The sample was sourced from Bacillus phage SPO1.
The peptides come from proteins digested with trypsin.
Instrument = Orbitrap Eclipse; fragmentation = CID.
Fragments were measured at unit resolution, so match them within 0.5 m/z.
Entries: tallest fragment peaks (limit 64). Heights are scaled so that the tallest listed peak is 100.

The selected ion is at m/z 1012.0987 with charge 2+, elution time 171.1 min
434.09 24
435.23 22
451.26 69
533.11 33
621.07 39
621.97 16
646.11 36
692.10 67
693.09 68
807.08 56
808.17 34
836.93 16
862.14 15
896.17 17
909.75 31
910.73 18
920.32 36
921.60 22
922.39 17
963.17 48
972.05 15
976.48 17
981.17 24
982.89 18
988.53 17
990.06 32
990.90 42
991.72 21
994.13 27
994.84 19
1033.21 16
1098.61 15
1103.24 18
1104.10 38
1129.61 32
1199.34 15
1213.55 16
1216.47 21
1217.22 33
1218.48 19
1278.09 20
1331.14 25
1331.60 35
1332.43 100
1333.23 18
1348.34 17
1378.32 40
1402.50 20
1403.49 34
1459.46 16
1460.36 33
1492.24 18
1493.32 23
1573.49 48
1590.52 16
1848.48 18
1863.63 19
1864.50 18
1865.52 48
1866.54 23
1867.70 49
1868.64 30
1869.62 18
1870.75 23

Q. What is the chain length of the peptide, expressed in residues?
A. 13 residues in total.

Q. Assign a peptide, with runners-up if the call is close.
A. [TMTpro]-EVLTNEIIDAGLK[TMTpro] 99%

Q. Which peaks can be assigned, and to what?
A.
434.09	b1
451.26	y1
533.11	b2
621.07	y3
621.97	y3 13C
646.11	b3
692.10	y4
807.08	y5
808.17	y5 13C
920.32	y6
990.06	b6
1033.21	y7
1103.24	b7
1199.34	b8-NH3
1216.47	b8
1331.60	b9
1402.50	b10
1459.46	b11

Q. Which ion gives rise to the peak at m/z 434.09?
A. For m/z 434.09, the assignment is b1: the first residue (E), charge 1+.

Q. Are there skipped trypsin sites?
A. None present.

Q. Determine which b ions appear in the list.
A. b1, b2, b3, b6, b7, b8, b9, b10 and b11.

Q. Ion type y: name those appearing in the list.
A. y1, y3, y4, y5, y6 and y7.